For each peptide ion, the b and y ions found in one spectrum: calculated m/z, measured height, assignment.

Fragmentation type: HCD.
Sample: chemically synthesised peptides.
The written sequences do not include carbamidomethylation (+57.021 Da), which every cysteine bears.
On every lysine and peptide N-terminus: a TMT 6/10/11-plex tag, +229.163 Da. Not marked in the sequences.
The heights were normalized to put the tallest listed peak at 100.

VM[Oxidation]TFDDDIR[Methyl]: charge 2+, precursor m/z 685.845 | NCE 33
189.13 19 y1
302.22 100 y2
329.24 7 b1
417.25 7 y3
476.27 1 b2
532.27 5 y4
724.39 1 b4
794.37 3 y6
839.42 3 b5
895.42 2 y7
954.44 3 b6
1042.45 1 y8
1069.47 26 b7
1182.56 1 b8

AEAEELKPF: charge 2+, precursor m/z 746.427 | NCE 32
263.14 5 y2
301.21 7 b1
430.25 11 b2
501.29 5 b3
615.36 100 b7++
620.40 8 y3
630.33 10 b4
663.89 4 b8++
733.48 8 y4
759.37 21 b5
862.52 6 y5
872.46 16 b6
991.57 5 y6
1062.60 9 y7
1191.65 6 y8
1229.71 3 b7

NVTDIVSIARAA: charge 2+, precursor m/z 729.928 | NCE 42
161.09 4 y2
317.19 8 y3
344.21 72 b1
388.23 9 y4
443.28 24 b2
501.31 7 y5
544.33 10 b3
588.35 12 y6
649.89 11 b10++
659.36 100 b4
685.40 2 b11++
687.41 10 y7
772.44 47 b5
800.50 55 y8
871.51 19 b6
915.53 10 y9
958.54 17 b7
1016.57 16 y10
1071.62 2 b8
1115.64 10 y11
1142.66 4 b9

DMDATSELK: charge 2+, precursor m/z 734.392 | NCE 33
345.20 45 b1
376.28 52 y1
476.24 19 b2
489.36 29 y2
591.26 100 b3
618.40 17 y3
662.30 15 b4
705.43 28 y4
763.35 15 b5
806.48 24 y5
850.38 6 b6
877.52 59 y6
979.42 30 b7
992.55 17 y7
1092.51 20 b8
1123.59 28 y8

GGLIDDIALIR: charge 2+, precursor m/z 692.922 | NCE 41
175.12 50 y1
287.19 6 b1
288.20 7 y2
344.21 12 b2
401.29 4 y3
457.30 28 b3
472.32 7 y4
570.38 15 b4
585.41 59 y5
685.41 23 b5
700.44 32 y6
800.44 100 b6
815.46 6 y7
913.52 20 b7
928.55 5 y8
984.56 31 b8
1041.63 2 y9
1097.64 6 b9
1098.65 6 y10

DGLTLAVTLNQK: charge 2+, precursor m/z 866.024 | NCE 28
345.20 48 b1
376.28 41 y1
402.22 13 b2
504.33 26 y2
515.30 56 b3
616.35 45 b4
618.38 46 y3
729.43 58 b5
731.46 30 y4
800.47 65 b6
832.51 100 y5
899.54 76 b7
931.58 54 y6
1000.59 22 b8
1002.61 63 y7
1113.67 11 b9
1115.70 24 y8
1216.75 35 y9
1227.71 12 b10
1355.77 9 b11
1386.85 28 y11

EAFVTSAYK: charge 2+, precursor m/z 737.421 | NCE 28
359.21 100 b1
376.28 73 y1
430.25 61 b2
539.34 28 y2
577.32 55 b3
610.38 20 y3
676.39 43 b4
697.41 24 y4
777.43 15 b5
798.46 39 y5
864.47 8 b6
897.52 16 y6
935.50 8 b7
1044.59 12 y7
1098.57 6 b8
1115.63 14 y8

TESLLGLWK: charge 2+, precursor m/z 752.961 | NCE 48
331.22 32 b1
376.28 50 y1
460.26 70 b2
547.29 100 b3
562.36 34 y2
660.38 56 b4
675.44 8 y3
732.46 21 y4
773.46 27 b5
830.48 48 b6
845.54 6 y5
943.57 6 b7